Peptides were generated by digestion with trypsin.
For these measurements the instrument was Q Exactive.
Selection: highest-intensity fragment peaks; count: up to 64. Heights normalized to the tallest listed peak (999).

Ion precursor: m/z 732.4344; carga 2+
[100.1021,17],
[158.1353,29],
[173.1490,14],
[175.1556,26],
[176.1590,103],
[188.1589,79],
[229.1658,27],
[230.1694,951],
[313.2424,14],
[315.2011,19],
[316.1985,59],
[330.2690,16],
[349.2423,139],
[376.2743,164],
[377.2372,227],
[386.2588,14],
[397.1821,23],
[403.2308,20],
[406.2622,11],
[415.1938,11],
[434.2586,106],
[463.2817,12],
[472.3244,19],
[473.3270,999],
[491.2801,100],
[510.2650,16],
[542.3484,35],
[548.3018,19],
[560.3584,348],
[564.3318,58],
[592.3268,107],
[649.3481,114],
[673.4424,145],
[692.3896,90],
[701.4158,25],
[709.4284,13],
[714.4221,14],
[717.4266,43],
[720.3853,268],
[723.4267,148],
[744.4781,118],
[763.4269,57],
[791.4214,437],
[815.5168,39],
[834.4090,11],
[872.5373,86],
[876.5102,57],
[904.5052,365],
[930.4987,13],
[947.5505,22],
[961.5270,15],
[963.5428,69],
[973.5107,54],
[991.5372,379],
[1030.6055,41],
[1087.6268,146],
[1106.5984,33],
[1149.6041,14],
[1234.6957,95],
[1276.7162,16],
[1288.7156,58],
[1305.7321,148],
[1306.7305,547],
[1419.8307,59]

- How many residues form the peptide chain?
  11 residues.

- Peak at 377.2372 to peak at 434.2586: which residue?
  Difference 57.0214, in line with glycine (G) (residue mass 57.0215).

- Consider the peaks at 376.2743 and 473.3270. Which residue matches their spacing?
  The observed gap, 97.0527, agrees with the residue mass of proline (P), 97.0528.

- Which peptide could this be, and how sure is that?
  (tmt)-FGGTGAALSPK(tmt)
Confidence in the match: 0.99

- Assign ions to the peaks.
  y1 = 376.2743 | y2 = 473.3270 | y3 = 560.3584 | y4 = 673.4424 | y5 = 744.4781 | y6 = 815.5168 | y7 = 872.5373 | y9 = 1030.6055 | y10 = 1087.6268 | b1 = 377.2372 | b2 = 434.2586 | b3 = 491.2801 | b4 = 592.3268 | b5 = 649.3481 | b6 = 720.3853 | b7 = 791.4214 | b8 = 904.5052 | b9 = 991.5372 | y3-H2O = 542.3484 | a1 = 349.2423 | a2 = 406.2622 | a3 = 463.2817 | a4 = 564.3318 | a6 = 692.3896 | a7 = 763.4269 | a8 = 876.5102 | a9 = 963.5428 | precursor-H2O²⁺ = 723.4267 | intact tag = 230.1694

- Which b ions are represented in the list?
  b1, b2, b3, b4, b5, b6, b7, b8 and b9.

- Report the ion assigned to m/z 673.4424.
  mz=673.4424; ion=y4; description=the last 4 residues (LSPK), charge 1+

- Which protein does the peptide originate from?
  Metalloendopeptidase (NEMVEDRAFT_v1g92160, A7RSV1), residues 182 to 192.